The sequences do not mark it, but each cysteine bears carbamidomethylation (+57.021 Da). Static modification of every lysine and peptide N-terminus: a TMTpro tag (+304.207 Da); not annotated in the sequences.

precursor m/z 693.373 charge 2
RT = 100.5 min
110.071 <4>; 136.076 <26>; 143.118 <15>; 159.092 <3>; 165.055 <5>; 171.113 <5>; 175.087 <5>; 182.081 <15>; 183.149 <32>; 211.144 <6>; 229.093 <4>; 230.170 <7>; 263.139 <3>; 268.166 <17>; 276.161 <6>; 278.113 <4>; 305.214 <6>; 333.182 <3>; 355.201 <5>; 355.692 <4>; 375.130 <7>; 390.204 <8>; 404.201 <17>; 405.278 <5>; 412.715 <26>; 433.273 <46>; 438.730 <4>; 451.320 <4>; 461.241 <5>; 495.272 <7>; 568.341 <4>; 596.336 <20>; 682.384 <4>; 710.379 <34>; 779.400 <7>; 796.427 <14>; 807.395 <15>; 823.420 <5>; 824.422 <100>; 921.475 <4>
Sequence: QYNNPIGLY (almost certain, 99%)
Modified residues: only the fixed ones
Elemental formula: C58[13C]7H97N13[15N]2O18
Calculated mass: 1384.7312 Da
Cleavages seen: 6 of 8
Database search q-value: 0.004
Species: Homo sapiens
Peptide ends: one end was not made by the enzyme
Stretches of unproven order: I6-L8
Marked peaks: 824.422: b4, 433.273: b1, 710.379: b3, 183.149: int(PI-CO), 136.076: Imm-Y, 596.336: b2, 268.166: int(PIG), 143.118: int(IG-CO), 807.395: b4-NH3, 182.081: y1, 796.427: a4, 211.144: int(PI), 305.214: cleaved tag, 171.113: int(IG), 405.278: a1, 568.341: a2, 278.113: int(YN), 682.384: a3, 229.093: int(NN), 921.475: b5

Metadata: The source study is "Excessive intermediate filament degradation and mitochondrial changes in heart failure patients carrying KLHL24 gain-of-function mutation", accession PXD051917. The material is from Homo sapiens. Digested with trypsin. The mass spectrometer used was Orbitrap Exploris 480, with HCD as the fragmentation method.